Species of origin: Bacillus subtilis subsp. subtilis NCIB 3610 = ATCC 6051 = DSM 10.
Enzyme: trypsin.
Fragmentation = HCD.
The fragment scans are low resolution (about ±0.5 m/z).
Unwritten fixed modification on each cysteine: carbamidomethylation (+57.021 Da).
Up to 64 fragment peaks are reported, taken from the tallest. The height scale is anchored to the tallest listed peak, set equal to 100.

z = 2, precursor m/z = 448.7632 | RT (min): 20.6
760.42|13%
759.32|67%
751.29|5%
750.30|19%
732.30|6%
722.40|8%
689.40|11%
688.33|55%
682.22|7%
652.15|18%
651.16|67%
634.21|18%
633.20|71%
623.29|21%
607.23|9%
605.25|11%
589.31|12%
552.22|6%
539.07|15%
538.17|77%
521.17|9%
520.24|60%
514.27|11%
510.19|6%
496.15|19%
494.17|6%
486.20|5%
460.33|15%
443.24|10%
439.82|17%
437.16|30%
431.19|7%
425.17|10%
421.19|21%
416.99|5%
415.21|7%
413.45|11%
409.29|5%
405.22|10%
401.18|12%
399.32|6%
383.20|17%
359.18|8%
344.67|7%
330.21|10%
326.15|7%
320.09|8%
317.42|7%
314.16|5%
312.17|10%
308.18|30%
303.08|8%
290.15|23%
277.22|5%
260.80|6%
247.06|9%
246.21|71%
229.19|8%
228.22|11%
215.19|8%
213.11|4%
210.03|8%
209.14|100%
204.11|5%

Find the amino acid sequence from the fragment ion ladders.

Neutral precursor mass: 895.512 Da, from m/z 448.7632 at charge 2+.

y ions, from the C-terminus, starting at water plus a proton (19.018):
y2 246.21: +227.19 = a gap that fits A + R, or K/Q + V, or L/I + N (order open)
y3 359.18: +112.97 = L/I
y4 460.33: +101.15 = T
y5 589.31: +128.98 = E
y6 688.33: +99.02 = V
y7 759.32: +70.99 = A
Final y -> MH+: 137.20 = H

Starting from a proton (1.007), the b series reads from the N-terminus:
b2 209.14: +208.13 = a gap that fits A + H (order open)
b3 308.18: +99.04 = V
b4 437.16: +128.98 = E
b5 538.17: +101.01 = T
b6 651.16: +112.99 = L/I
b7 750.30: +99.14 = V
Gap between the last b ion and the whole peptide (MH+, less water): 128.21 = K/Q

The match is the peptide HAVETIVK. Its calculated mass is 895.513 Da. These steps cannot tell L from I or K from Q.

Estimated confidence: high, 99%
What each peak is: y2 (246.21), y3 (359.18), y4 (460.33), y5 (589.31), y6 (688.33), y6(2+) (344.67), y7 (759.32), b2 (209.14), b3 (308.18), b4 (437.16), b5 (538.17), b6 (651.16), b7 (750.30), y2-H2O (228.22), y4-NH3 (443.24), b3-H2O (290.15), b5-H2O (520.24), b6-H2O (633.20), b7-H2O (732.30), a5 (510.19), a7 (722.40), p-H2O(2+) (439.82), b5-H2O+i (521.17), b5+i (539.07), b6-H2O+i (634.21), b6+i (652.15), y6+i (689.40), b7+i (751.29), y7+i (760.42)